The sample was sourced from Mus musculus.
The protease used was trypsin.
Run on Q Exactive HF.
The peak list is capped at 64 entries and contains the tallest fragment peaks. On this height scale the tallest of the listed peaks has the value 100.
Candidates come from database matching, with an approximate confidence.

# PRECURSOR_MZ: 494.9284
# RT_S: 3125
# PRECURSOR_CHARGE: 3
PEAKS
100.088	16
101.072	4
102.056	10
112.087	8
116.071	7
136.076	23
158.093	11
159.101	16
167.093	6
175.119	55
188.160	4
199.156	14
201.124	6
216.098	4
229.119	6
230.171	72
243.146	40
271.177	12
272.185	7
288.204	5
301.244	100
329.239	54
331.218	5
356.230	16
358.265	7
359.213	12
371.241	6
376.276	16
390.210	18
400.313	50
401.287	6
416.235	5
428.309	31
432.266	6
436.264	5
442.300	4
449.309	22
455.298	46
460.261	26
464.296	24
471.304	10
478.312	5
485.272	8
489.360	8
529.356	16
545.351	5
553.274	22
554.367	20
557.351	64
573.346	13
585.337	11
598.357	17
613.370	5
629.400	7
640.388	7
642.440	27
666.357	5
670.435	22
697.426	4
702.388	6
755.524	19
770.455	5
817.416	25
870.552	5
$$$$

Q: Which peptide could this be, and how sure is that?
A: (tmt)-ETLEDLYSQR
Conf.: secure, 99%

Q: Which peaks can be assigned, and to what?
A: 101.072 Q immonium | 102.056 E immonium | 112.087 R-NH3 immonium | 136.076 Y immonium | 158.093 y1-NH3 | 175.119 y1 | 230.171 tag ion | 331.218 a1 | 359.213 b1 | 390.210 y3 | 432.266 a2 | 460.261 b2 | 545.351 a3 | 553.274 y4 | 573.346 b3 | 666.357 y5 | 702.388 b4 | 817.416 b5

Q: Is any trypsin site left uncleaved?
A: No missed cleavages.

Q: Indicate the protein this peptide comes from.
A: Xin actin-binding repeat-containing protein 2 (Xirp2, Q4U4S6), residues 1325 to 1334.